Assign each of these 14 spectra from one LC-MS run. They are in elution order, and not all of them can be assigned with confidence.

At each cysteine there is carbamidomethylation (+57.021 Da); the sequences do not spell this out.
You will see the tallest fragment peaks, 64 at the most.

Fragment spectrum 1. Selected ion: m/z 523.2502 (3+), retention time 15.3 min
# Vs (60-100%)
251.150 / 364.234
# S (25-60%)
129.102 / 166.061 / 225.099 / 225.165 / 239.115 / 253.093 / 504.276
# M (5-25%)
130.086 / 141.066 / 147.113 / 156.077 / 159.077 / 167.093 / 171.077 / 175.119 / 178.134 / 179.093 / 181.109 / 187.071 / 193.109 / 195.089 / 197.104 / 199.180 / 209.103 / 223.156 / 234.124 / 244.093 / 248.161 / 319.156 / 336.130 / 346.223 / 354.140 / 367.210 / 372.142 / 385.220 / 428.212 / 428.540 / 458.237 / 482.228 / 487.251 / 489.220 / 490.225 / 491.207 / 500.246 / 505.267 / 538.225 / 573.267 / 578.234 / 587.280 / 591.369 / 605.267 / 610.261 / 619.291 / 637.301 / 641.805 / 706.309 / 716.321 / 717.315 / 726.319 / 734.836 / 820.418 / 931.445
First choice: VGEHDVSKEEGPER
Conf.: 99%
Alternative assignments: none close
Explained peaks:
175.119 → y(1)
458.237 → y(4)
587.280 → y(5)
716.321 → y(6)
931.445 → y(8)
573.267 → y(10)(2+)
641.805 → y(11)(2+)
734.836 → y(13)(2+)
490.225 → y(13)(3+)
538.225 → b(5)
637.301 → b(6)
319.156 → b(6)(2+)
726.319 → y(13)-NH3(2+)
619.291 → b(6)-H2O
706.309 → b(7)-H2O
482.228 → b(9)-H2O(2+)
129.102 → a(2)

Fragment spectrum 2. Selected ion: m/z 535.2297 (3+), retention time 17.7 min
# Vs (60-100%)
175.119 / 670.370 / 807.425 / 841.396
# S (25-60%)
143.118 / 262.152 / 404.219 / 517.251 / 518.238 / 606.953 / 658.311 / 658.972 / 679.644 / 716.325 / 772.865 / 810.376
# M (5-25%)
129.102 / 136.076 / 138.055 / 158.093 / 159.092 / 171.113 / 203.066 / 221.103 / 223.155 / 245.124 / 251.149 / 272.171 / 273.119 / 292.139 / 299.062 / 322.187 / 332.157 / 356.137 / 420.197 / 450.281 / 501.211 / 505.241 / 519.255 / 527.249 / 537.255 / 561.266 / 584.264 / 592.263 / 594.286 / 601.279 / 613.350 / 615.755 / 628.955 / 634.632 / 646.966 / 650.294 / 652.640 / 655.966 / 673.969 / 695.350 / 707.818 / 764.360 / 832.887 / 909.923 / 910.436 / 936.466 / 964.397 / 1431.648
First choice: HQHHGLEVDNTDDS
Conf.: 60%
Alternative assignments: none close
Explained peaks:
420.197 → b(7)(2+)
527.249 → b(9)(2+)
584.264 → b(10)(2+)
203.066 → y(2)-H2O
518.238 → b(9)-H2O(2+)

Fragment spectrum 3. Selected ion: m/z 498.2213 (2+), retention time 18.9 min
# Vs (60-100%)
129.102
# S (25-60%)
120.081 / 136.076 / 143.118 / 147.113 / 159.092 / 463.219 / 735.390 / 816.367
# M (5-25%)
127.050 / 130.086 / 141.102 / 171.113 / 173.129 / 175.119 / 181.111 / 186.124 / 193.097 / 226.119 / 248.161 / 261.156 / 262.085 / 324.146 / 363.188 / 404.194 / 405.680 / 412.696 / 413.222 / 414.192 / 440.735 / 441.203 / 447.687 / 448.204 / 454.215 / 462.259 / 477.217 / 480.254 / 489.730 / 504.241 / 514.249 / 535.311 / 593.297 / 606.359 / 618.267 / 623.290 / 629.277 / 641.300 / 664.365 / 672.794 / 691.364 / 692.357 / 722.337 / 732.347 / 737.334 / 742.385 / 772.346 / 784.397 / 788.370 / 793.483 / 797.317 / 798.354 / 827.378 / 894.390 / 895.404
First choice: GDTEMVSEK
Conf.: 90%
Alternative assignments: none close
Explained peaks:
147.113 → y(1)
363.188 → y(3)
462.259 → y(4)
593.297 → y(5)
722.337 → y(6)
129.102 → y(1)-H2O
130.086 → y(1)-NH3

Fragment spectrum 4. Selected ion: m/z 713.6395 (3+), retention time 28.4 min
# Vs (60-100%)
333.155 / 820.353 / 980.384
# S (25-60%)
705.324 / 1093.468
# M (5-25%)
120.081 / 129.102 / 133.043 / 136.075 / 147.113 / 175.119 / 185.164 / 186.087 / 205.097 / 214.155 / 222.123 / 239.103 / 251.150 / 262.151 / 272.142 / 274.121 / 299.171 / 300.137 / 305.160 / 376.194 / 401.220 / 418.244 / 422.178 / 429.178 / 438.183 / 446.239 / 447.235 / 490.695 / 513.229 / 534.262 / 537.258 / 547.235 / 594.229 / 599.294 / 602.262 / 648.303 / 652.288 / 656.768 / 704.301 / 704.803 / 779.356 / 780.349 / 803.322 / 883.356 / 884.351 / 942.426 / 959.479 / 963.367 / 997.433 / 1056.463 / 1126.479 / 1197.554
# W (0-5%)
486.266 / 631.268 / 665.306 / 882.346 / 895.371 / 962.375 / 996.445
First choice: LHSGPCQDSTNYNQVCMK
Conf.: 99%
Alternative assignments: none close
Explained peaks:
147.113 → y(1)
438.183 → y(3)
537.258 → y(4)
665.306 → y(5)
333.155 → y(5)(2+)
779.356 → y(6)
942.426 → y(7)
1056.463 → y(8)
251.150 → b(2)
652.288 → b(6)
780.349 → b(7)
895.371 → b(8)
129.102 → y(1)-H2O
133.043 → Imm-C(cam)
136.075 → Imm-Y

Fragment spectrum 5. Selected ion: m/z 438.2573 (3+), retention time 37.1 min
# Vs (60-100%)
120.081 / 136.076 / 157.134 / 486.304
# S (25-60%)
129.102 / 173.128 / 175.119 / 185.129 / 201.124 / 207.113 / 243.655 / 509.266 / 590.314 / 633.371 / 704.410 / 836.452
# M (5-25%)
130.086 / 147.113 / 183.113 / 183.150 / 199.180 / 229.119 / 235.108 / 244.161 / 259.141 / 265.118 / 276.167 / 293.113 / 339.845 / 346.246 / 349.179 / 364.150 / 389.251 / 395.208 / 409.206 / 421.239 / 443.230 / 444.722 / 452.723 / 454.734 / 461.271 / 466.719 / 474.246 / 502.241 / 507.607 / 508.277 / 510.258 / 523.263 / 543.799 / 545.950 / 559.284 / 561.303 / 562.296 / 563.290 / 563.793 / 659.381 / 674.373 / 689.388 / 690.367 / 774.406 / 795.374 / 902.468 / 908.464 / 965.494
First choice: IIALQDQLDRK
Conf.: 90%
Alternative assignments: none close
Explained peaks:
147.113 → y(1)
659.381 → y(5)
774.406 → y(6)
902.468 → y(7)
508.277 → y(8)(2+)
543.799 → y(9)(2+)
129.102 → y(1)-H2O
130.086 → y(1)-NH3
443.230 → y(7)-NH3(2+)
199.180 → a(2)

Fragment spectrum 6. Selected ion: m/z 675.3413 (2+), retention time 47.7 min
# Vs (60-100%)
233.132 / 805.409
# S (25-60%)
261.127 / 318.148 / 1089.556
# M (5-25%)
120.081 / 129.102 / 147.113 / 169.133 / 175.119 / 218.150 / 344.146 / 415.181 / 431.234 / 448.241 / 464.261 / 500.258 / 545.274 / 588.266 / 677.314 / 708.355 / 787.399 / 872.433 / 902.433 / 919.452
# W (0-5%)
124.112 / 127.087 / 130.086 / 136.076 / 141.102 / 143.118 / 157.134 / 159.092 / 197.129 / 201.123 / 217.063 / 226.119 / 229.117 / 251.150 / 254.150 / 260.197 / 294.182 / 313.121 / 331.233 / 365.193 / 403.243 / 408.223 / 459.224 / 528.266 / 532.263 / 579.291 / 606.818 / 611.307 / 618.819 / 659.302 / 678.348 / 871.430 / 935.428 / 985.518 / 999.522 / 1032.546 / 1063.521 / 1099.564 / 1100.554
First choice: M(+15.99)IGLNPPYTEAK
Conf.: 99%
Alternative assignments: none close
Explained peaks:
147.113 → y(1)
218.150 → y(2)
448.241 → y(4)
611.307 → y(5)
708.355 → y(6)
805.409 → y(7)
919.452 → y(8)
1089.556 → y(10)
261.127 → b(2)
318.148 → b(3)
431.234 → b(4)
545.274 → b(5)
129.102 → y(1)-H2O
130.086 → y(1)-NH3
201.123 → y(2)-NH3
787.399 → y(7)-H2O
197.129 → b(2)-CH4SO
254.150 → b(3)-CH4SO
233.132 → a(2)
459.224 → internal PPYT
588.266 → internal PPYTE
659.302 → internal PPYTEA
136.076 → Imm-Y

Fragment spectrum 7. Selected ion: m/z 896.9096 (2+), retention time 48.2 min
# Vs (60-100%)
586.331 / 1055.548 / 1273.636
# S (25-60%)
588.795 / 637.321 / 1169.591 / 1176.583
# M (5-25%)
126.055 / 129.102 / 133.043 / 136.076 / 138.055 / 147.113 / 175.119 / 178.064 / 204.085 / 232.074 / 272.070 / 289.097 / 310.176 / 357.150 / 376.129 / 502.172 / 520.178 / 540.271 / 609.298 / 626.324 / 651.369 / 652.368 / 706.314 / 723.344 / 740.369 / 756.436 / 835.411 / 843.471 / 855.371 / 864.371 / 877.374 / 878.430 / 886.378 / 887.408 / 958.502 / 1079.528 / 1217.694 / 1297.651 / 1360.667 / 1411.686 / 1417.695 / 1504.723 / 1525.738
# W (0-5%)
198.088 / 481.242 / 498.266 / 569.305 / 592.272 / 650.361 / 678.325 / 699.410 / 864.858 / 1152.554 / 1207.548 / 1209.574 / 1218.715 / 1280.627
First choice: CQSGSPPPFGSTAACLR
Conf.: 99%
Alternative assignments: none close
Explained peaks:
175.119 → y(1)
835.411 → y(8)
1079.528 → y(10)
540.271 → y(10)(2+)
1176.583 → y(11)
588.795 → y(11)(2+)
1273.636 → y(12)
637.321 → y(12)(2+)
1360.667 → y(13)
1417.695 → y(14)
1504.723 → y(15)
289.097 → b(2)
376.129 → b(3)
520.178 → b(5)
272.070 → b(2)-NH3
502.172 → b(5)-H2O
133.043 → a(1)

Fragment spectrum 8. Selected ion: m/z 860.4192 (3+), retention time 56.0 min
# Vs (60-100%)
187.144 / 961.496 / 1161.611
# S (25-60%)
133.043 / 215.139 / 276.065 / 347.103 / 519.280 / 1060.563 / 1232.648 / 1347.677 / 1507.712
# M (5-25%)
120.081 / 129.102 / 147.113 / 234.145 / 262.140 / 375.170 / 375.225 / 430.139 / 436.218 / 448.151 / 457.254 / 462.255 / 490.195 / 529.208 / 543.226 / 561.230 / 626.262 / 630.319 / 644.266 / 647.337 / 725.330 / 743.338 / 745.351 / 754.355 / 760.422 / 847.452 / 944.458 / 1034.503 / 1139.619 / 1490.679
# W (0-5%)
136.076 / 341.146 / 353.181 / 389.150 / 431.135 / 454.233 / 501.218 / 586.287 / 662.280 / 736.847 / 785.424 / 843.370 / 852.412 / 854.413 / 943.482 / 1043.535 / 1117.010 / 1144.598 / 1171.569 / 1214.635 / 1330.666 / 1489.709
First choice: NLRPDTQYTATFHSELDNELSK
Conf.: 60%
Alternative assignments: none close
Explained peaks:
147.113 → y(1)
234.145 → y(2)
1034.503 → y(9)
1171.569 → y(10)
586.287 → y(10)(2+)
1117.010 → b(19)(2+)
129.102 → y(1)-H2O
736.847 → y(13)-H2O(2+)
854.413 → parent-H2O(3+)
120.081 → Imm-F
136.076 → Imm-Y

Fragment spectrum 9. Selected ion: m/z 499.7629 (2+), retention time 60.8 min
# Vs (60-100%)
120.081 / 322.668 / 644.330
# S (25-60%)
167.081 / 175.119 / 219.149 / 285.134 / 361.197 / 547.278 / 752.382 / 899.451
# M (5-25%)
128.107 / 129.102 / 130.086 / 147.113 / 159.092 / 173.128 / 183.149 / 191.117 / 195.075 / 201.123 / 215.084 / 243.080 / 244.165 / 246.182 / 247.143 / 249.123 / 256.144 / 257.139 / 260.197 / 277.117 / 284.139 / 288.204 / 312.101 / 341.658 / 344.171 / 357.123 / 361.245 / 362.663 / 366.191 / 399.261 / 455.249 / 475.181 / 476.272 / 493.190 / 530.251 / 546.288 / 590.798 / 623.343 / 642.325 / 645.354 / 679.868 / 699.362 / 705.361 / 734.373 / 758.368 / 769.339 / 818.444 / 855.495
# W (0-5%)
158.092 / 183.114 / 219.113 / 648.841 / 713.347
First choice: VFEFDTIK
Conf.: 99%
Alternative assignments: none close
Explained peaks:
147.113 → y(1)
260.197 → y(2)
361.245 → y(3)
476.272 → y(4)
623.343 → y(5)
752.382 → y(6)
899.451 → y(7)
247.143 → b(2)
129.102 → y(1)-H2O
130.086 → y(1)-NH3
734.373 → y(6)-H2O
219.149 → a(2)
493.190 → internal EFDT
120.081 → Imm-F

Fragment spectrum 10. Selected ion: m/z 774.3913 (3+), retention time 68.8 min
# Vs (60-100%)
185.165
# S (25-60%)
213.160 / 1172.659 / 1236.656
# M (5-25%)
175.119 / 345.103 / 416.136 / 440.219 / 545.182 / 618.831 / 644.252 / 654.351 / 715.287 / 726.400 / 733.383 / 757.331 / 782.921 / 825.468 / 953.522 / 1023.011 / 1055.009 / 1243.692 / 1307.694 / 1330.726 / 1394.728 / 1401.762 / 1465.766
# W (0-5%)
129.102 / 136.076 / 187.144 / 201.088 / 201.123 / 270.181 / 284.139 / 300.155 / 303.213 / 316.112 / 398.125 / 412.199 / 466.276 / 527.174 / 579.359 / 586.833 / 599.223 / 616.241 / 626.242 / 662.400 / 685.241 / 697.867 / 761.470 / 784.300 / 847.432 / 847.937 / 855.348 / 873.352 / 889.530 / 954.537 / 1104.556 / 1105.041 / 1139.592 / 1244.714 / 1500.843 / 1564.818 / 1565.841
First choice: IVGGDDAEVASAPWQVM(+15.99)LYKR
Conf.: 99%
Alternative assignments: none close
Explained peaks:
175.119 → y(1)
303.213 → y(2)
466.276 → y(3)
579.359 → y(4)
726.400 → y(5)
825.468 → y(6)
953.522 → y(7)
1139.592 → y(8)
1236.656 → y(9)
618.831 → y(9)(2+)
1307.694 → y(10)
654.351 → y(10)(2+)
1394.728 → y(11)
697.867 → y(11)(2+)
1465.766 → y(12)
733.383 → y(12)(2+)
1564.818 → y(13)
782.921 → y(13)(2+)
847.432 → y(14)(2+)
1055.009 → y(19)(2+)
1104.556 → y(20)(2+)
213.160 → b(2)
270.181 → b(3)
757.331 → b(8)
662.400 → y(5)-CH4SO
761.470 → y(6)-CH4SO
889.530 → y(7)-CH4SO
1172.659 → y(9)-CH4SO
586.833 → y(9)-CH4SO(2+)
1243.692 → y(10)-CH4SO
1330.726 → y(11)-CH4SO
1401.762 → y(12)-CH4SO
1023.011 → y(19)-CH4SO(2+)
185.165 → a(2)
201.088 → internal AE
284.139 → internal PW
300.155 → internal AEV
316.112 → internal DAE
345.103 → internal GGDD
412.199 → internal PWQ
136.076 → Imm-Y
847.937 → y(14)(2+) 13C

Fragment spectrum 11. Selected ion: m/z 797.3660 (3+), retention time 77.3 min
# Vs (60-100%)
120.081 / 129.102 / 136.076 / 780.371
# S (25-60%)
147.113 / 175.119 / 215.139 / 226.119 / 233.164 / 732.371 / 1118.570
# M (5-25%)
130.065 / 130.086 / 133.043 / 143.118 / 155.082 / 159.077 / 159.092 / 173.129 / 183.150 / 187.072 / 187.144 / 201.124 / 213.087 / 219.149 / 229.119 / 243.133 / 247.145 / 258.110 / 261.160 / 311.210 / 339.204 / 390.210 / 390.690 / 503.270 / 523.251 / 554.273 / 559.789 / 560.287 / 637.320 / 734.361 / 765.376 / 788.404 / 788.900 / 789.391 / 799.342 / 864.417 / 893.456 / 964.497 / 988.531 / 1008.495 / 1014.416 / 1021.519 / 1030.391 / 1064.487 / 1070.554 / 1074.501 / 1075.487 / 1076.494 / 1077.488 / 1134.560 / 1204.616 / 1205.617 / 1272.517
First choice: LEPPEAQM(+15.99)ECAPGALPEMFTR
Conf.: 99%
Alternative assignments: none close
Explained peaks:
175.119 → y(1)
554.273 → y(4)
780.371 → y(6)
390.690 → y(6)(2+)
893.456 → y(7)
964.497 → y(8)
1021.519 → y(9)
1118.570 → y(10)
559.789 → y(10)(2+)
1074.501 → y(19)(2+)
243.133 → b(2)
637.320 → b(6)
765.376 → b(7)
1272.517 → b(11)
215.139 → a(2)
226.119 → internal APG
339.204 → internal PGAL
523.251 → internal PPEAQ
120.081 → Imm-F
133.043 → Imm-C(cam)
560.287 → y(10)(2+) 13C

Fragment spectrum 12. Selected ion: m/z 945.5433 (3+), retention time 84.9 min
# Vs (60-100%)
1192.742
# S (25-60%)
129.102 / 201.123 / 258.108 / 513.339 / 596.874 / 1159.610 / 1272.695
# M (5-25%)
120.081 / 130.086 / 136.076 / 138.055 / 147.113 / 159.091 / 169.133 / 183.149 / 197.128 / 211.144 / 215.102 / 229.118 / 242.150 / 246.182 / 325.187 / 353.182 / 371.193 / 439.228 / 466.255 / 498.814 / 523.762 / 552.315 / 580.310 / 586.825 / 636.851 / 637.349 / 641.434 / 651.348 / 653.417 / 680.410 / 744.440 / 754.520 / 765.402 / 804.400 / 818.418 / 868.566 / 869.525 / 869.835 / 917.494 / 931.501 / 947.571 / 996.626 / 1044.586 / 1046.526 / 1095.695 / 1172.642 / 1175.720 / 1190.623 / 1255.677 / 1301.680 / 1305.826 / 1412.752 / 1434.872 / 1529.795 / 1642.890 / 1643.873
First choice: DIPINHNLELIQELPVQNLKPAVVK
Conf.: 99%
Alternative assignments: none close
Explained peaks:
147.113 → y(1)
246.182 → y(2)
513.339 → y(5)
641.434 → y(6)
754.520 → y(7)
868.566 → y(8)
996.626 → y(9)
498.814 → y(9)(2+)
1095.695 → y(10)
1192.742 → y(11)
596.874 → y(11)(2+)
1305.826 → y(12)
653.417 → y(12)(2+)
1434.872 → y(13)
229.118 → b(2)
804.400 → b(7)
1046.526 → b(9)
523.762 → b(9)(2+)
1159.610 → b(10)
580.310 → b(10)(2+)
1272.695 → b(11)
636.851 → b(11)(2+)
1529.795 → b(13)
765.402 → b(13)(2+)
1642.890 → b(14)
129.102 → y(1)-H2O
130.086 → y(1)-NH3
1175.720 → y(11)-NH3
1255.677 → b(11)-NH3
201.123 → a(2)
169.133 → internal PV-CO
183.149 → internal IP-CO
197.128 → internal PV
211.144 → internal IP
242.150 → internal IQ
258.108 → internal QE
325.187 → internal PIN
353.182 → internal IQE-H2O
371.193 → internal IQE
439.228 → internal PVQN
552.315 → internal PVQNL
680.410 → internal PVQNLK
637.349 → b(11)(2+) 13C

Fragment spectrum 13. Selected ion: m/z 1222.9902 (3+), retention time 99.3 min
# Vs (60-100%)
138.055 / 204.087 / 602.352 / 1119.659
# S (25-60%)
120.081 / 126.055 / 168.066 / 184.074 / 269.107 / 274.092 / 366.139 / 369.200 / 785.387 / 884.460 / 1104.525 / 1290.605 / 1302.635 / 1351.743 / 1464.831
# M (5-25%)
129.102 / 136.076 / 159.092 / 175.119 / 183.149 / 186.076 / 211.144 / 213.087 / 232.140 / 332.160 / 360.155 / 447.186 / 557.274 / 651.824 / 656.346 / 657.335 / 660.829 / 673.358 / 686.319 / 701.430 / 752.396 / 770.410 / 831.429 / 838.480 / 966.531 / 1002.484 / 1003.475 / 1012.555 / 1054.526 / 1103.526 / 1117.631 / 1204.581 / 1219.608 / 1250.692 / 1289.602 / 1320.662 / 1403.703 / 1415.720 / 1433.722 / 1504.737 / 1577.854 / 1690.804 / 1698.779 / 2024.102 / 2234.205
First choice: VPVM(+15.99)NVEVSTFTIPLPDFSLITMPALHVPSALSK
Conf.: 90%
Alternative assignments: none close
Explained peaks:
602.352 → y(6)
701.430 → y(7)
838.480 → y(8)
1119.659 → y(11)
1250.692 → y(12)
1351.743 → y(13)
1464.831 → y(14)
2024.102 → y(19)
1012.555 → y(19)(2+)
2234.205 → y(21)
1117.631 → y(21)(2+)
557.274 → b(5)
656.346 → b(6)
785.387 → b(7)
884.460 → b(8)
1219.608 → b(11)
1320.662 → b(12)
1433.722 → b(13)
129.102 → y(1)-H2O
1054.526 → b(10)-H2O
1302.635 → b(12)-H2O
1415.720 → b(13)-H2O
183.149 → internal IP-CO
211.144 → internal IP
213.087 → internal PD
360.155 → internal PDF
447.186 → internal PDFS
673.358 → internal PDFSLI
686.319 → internal PVM(+15.99)NVE
120.081 → Imm-F

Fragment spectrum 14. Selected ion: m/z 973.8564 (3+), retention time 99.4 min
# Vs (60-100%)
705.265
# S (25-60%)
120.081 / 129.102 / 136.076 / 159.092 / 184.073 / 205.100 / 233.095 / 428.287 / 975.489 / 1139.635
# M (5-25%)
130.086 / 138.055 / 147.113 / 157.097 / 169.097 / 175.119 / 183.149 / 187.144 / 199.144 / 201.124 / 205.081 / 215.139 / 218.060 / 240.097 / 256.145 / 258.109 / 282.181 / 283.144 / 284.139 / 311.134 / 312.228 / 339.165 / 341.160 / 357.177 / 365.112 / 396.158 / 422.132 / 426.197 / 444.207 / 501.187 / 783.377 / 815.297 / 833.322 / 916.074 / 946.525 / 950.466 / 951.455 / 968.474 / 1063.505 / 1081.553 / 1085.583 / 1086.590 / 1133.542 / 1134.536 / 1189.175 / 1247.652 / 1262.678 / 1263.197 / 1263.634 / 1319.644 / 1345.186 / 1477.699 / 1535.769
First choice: TMYFVSDNMPLRVNEILQNILPALK
Conf.: 90%
Alternative assignments: none close
Explained peaks:
147.113 → y(1)
428.287 → y(4)
1139.635 → y(20)(2+)
1189.175 → y(21)(2+)
233.095 → b(2)
396.158 → b(3)
1133.542 → b(19)(2+)
129.102 → y(1)-H2O
130.086 → y(1)-NH3
205.100 → a(2)
282.181 → internal LPA
339.165 → internal NEI-H2O
357.177 → internal NEI
120.081 → Imm-F
136.076 → Imm-Y

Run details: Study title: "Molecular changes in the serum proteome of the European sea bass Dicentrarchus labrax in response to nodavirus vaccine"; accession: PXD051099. The biological material was derived from Dicentrarchus labrax. Sample conditions: material: blood serum. Peptides were generated by digestion with trypsin. Data were collected on Orbitrap Exploris 480.